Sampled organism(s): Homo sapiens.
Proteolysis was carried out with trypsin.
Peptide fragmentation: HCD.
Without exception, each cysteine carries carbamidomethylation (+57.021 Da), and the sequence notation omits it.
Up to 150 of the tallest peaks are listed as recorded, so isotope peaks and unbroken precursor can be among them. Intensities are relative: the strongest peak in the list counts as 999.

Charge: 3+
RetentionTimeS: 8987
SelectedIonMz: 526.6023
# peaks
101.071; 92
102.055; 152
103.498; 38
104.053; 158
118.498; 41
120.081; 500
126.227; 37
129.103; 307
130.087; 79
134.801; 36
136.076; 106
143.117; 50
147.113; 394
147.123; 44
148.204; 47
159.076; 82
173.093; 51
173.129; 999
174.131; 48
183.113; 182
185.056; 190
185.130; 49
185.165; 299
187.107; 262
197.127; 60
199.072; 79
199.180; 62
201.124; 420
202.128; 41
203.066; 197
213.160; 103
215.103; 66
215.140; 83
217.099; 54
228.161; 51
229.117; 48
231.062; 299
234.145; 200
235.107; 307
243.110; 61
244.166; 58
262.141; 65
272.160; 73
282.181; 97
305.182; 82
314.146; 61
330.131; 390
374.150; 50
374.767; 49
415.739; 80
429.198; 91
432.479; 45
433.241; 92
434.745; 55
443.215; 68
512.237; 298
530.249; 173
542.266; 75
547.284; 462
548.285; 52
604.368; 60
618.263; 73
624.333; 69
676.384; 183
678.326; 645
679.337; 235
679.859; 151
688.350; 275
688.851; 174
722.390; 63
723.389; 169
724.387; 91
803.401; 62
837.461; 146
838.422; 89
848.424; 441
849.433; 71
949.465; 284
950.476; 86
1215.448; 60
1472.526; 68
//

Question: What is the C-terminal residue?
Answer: Lysine, i.e. K.

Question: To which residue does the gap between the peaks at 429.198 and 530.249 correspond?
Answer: A gap of 101.051 fits threonine (T), residue mass 101.048.

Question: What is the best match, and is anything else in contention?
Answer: DDVVTVTGLMNQASK - 0.99

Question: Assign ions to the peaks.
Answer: 147.113 -> y1+ | 234.145 -> y2+ | 305.182 -> y3+ | 433.241 -> y4+ | 547.284 -> y5+ | 678.326 -> y6+ | 848.424 -> y8+ | 231.062 -> b2+ | 330.131 -> b3+ | 429.198 -> b4+ | 530.249 -> b5+ | 129.103 -> y1-H2O+ | 130.087 -> y1-NH3+ | 512.237 -> b5-H2O+ | 203.066 -> a2+ | 272.160 -> internal TGL | 314.146 -> internal NQA | 374.150 -> internal MNQ | 101.071 -> imm(Q) | 104.053 -> imm(M) | 548.285 -> y5+ isotope | 849.433 -> y8+ isotope

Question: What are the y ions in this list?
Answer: y1, y2, y3, y4, y5, y6 and y8.